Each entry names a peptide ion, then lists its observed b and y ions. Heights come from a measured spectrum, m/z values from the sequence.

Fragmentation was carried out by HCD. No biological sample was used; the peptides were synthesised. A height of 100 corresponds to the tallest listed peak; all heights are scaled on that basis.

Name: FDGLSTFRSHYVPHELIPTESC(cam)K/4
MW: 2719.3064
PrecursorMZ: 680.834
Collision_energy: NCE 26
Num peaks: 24
147.113 7 y1
263.103 24 b2
320.124 16 b3
361.163 39 y6^2
394.175 5 y3
417.705 5 y7^2
591.950 33 b15^3
629.644 45 b16^3
655.824 14 y11^2
721.319 100 y6
733.372 6 b19^3
734.365 6 y18^3
763.376 42 y19^3
820.078 80 y21^3
822.900 7 b14^2
834.403 17 y7
858.420 39 y22^3
858.741 55 b22^3
887.421 9 b15^2
898.935 4 y15^2
943.963 18 b16^2
947.487 10 y8
1000.505 11 b17^2
1076.529 9 y9

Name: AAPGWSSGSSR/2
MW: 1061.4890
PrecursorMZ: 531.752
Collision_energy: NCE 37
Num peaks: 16
143.081 6 b2
175.119 7 y1
262.151 2 y2
297.156 1 b4
349.183 2 y3
383.678 2 y7^2
406.204 14 y4
412.188 2 y8^2
460.715 47 y9^2
483.235 1 b5
493.237 34 y5
496.233 1 y10^2
580.269 86 y6
766.348 48 y7
823.369 100 y8
920.422 22 y9

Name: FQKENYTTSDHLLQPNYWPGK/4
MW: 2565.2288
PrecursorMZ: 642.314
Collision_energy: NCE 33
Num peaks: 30
147.113 11 y1
204.134 16 y2
276.134 20 b2
301.187 100 y3
405.693 2 b6^2
431.216 16 y7^2
451.202 3 b11^3
456.217 2 b7^2
487.266 17 y4
488.897 3 b12^3
607.770 2 b10^2
647.315 8 b5
650.330 12 y5
676.299 17 b11^2
732.841 13 b12^2
764.373 8 y6
764.375 8 y19^3
777.889 1 y13^2
789.383 11 b13^2
807.382 1 b20^3
810.378 7 b6
828.412 5 y14^2
853.413 11 b14^2
861.425 30 y7
878.936 3 y15^2
911.426 2 b7
958.961 1 b16^2
989.484 2 y8
1102.568 4 y9
1214.532 3 b10

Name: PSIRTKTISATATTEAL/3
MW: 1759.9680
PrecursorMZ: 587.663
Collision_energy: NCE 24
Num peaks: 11
132.102 41 y1
203.139 33 y2
332.182 2 y3
534.277 8 y5
578.838 7 b11^2
614.356 7 b12^2
664.880 12 b13^2
715.404 23 b14^2
779.925 100 b15^2
815.444 82 b16^2
1227.706 1 b12

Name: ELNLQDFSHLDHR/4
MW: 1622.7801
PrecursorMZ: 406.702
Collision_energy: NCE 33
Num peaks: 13
175.119 30 y1
243.134 15 b2
270.648 2 y4^2
312.178 100 y2
357.177 14 b3
382.694 16 y6^2
427.205 14 y3
456.228 8 y7^2
470.261 4 b4
513.741 11 y8^2
540.289 25 y4
677.348 8 y5
764.380 7 y6